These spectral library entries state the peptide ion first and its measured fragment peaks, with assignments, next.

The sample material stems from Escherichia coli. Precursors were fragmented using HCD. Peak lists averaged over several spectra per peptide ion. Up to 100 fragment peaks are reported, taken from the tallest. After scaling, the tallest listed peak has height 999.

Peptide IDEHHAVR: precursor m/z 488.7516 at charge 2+
171.076 16
175.119 411 y1
183.149 201
185.165 43
201.123 143 a2
207.090 25
207.113 152
209.104 53
209.139 16
211.144 453
213.160 19
215.139 41
218.999 46
219.078 18
221.103 46
224.115 106
229.118 328 b2
235.083 419
237.008 157
237.995 119
239.114 30
241.645 72 y4++
242.186 48
243.134 43
244.165 31
246.181 29
247.004 36
249.098 52
249.159 83
252.109 999
259.093 93
260.142 100
260.197 483
267.109 114
271.177 88
274.138 18
274.186 80 y2
275.124 19
275.172 42
278.153 814
285.138 73
296.196 17
310.174 294 y5++
312.048 16
315.166 35
331.983 968
342.183 165
345.224 235 y3
354.155 34
357.178 44
360.197 19
365.691 221 y6-H2O++
371.230 43
373.257 16
374.182 90
374.696 184 y6++
381.168 56
382.149 125
384.166 69
389.239 41
391.238 98
399.177 317
401.224 34
403.131 17
411.167 43
417.191 18
418.996 34
420.222 17
423.204 29 y7-H2O++
423.700 33 y7-NH3++
432.210 368 y7++
436.163 89
444.292 62
453.189 67
454.173 74
457.267 19
461.691 18
465.260 17 y4-NH3
467.226 77 a4
470.216 49
470.310 96
470.696 46
471.197 240
471.246 25
471.295 66
479.746 123 parent-H2O++
482.213 21
482.283 604 y4
495.221 77 b4
524.721 16
604.283 53
619.345 161 y5
686.311 17
703.315 46 b6
731.354 18 y6-NH3
743.331 131
748.382 137 y6
749.373 54 y6 13C
802.382 50 b7
863.410 205 y7
Chance of being right: 0.99

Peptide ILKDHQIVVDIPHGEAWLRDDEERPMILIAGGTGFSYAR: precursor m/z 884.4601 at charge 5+
370.211 75
430.232 46
470.301 37 b4
474.290 54 b8++
485.253 39
511.270 78
528.297 134
539.265 110
556.293 161
581.340 192 b10++
607.333 115
637.881 62 b11++
643.327 35 y5
686.389 33
700.361 147 y6
735.414 40 b6
762.631 49
762.882 112
763.133 84
765.124 33
765.378 63
765.628 43
774.400 53
782.394 55
782.639 77
782.891 59
786.905 144
787.143 191
787.399 186
787.636 85
815.168 78
815.415 142
815.664 131
839.234 51 y37^5
839.436 94 y37^5 13C
839.633 124 y37^5 13C2
839.834 96 y37^5 13C3
840.034 57
848.495 48 b7
858.421 39 y8
859.449 47
862.244 49
862.441 55
867.458 36
874.465 97 b16-H2O++
875.454 67
876.457 163
881.063 93 parent-NH3^5
881.263 125 parent-NH3^5 13C
881.463 123 parent-NH3^5 13C2
881.664 84 parent-NH3^5 13C3
881.864 59
915.441 89 y9
917.976 77
919.985 43 y17++
935.494 39
953.498 71
970.817 84 y26+++
984.508 59 y18++
986.476 74 y10
988.257 73
988.505 89
1003.521 80
1016.521 93 y27+++
1016.822 125
1017.213 90
1017.519 385
1017.792 46
1023.536 53
1043.535 59
1048.849 398 y28+++
1049.197 647 y28+++ 13C
1057.861 73
1058.212 77
1067.565 74
1069.521 69
1086.882 68
1099.547 35 y11
1100.575 59
1116.590 66
1124.893 58 y30+++
1157.919 68 y31+++
1161.671 229 b10
1182.094 47
1190.941 40 y32+++
1213.651 999
1228.968 45
1274.760 130 b11
1399.734 120
Chance of being right: 0.98

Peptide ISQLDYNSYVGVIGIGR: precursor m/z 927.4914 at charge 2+
129.066 62
129.103 122
136.076 244 Imm-Y
147.113 48
155.118 45
159.092 50
169.134 62
173.129 72 a2
175.119 190 y1
181.061 52
183.113 123 b2-H2O
183.149 98
185.165 71 VI-CO internal
197.129 104
198.087 61 SQ-H2O internal
199.071 37
200.139 39
201.124 130 b2
211.144 119
213.160 118 VI internal
214.155 106 QL-CO internal
215.114 65 y2-NH3
215.139 77
216.098 384 SQ internal
225.123 59
226.082 51
226.119 125
227.103 45
227.176 51
228.135 39 GIG internal
229.118 65 LD internal
232.141 481 y2
242.150 107 QL internal
249.159 36
251.102 41 SY internal
278.113 61 YN internal
283.176 25
294.144 33
311.171 490 b3-H2O
325.187 77
329.182 412 b3
339.167 104
340.152 62
345.225 89 y3
357.177 152 QLD internal
392.182 73 LDY internal
402.246 778 y4
414.273 47 a4
426.198 108
427.182 72
442.267 90 b4
444.210 210 SQLD internal
515.330 590 y5
539.282 71 b5-H2O
557.294 127 b5
589.261 66
607.273 78
614.400 114 y6
671.421 995 y7
675.334 55
686.282 44
720.358 60 b6
770.490 582 y8
818.428 117 y15-H2O++
933.554 476 y9
1020.585 729 y10
1116.610 70 y11-H2O
1117.604 129 y11-NH3
1134.627 941 y11
1280.660 93 y12-NH3
1297.692 786 y12
1394.704 62 y13-H2O
1395.698 116 y13-NH3
1412.718 999 y13
1507.777 44
1525.806 455 y14
Chance of being right: 0.99